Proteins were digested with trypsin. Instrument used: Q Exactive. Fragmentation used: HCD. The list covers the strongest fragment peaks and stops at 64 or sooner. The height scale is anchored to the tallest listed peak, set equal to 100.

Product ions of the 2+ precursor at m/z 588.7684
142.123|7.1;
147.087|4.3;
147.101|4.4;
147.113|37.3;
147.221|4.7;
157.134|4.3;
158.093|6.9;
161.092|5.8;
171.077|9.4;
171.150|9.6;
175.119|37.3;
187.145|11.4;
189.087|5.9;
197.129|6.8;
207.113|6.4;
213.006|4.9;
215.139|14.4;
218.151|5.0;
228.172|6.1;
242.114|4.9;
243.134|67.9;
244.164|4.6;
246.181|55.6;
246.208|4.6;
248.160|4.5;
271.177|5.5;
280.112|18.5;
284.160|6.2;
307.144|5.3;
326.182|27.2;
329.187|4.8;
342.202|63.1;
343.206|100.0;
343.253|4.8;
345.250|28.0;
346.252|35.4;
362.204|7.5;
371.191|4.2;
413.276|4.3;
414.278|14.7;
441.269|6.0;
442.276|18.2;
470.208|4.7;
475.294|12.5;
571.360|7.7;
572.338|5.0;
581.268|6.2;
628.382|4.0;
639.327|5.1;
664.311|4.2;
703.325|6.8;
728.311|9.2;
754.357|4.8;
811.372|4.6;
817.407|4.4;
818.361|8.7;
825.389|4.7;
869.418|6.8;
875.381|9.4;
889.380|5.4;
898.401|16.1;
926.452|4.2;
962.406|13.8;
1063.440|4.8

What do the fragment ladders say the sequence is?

The precursor sits at m/z 588.7684 with charge 2+, so the neutral mass is 1175.522 Da.

y ladder, starting at 19.018 for water plus a proton, read from the C-terminus:
y1 175.119: +156.101 = R
y(n) 581.268: +406.149 = an unread stretch
y(n) 728.311: +147.043 = M(+15.99)
y(n) 875.381: +147.070 = F
y(n) 962.406: +87.025 = S
y(n) 1063.440: +101.034 = T
MH+ exceeds the last y ion by 113.09, corresponding to L/I

That gives LTSFM(ox)<gap 406.149>R; these steps do not settle the rest. Read L as L or I.

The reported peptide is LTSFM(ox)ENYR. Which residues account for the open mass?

406.149 Da is ENY, whose residues add up to 406.149.
Total: 1175.528 Da calculated, 1175.522 Da from the precursor.

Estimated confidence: high
Peak identities:
y1-NH3	158.093
y1	175.119
a2	187.145
b2-H2O	197.129
b2	215.139
b3-H2O	284.160
y4	581.268
y5	728.311
y6-CH4SO	811.372
y6	875.381
y7-CH4SO	898.401
y7	962.406
y8	1063.440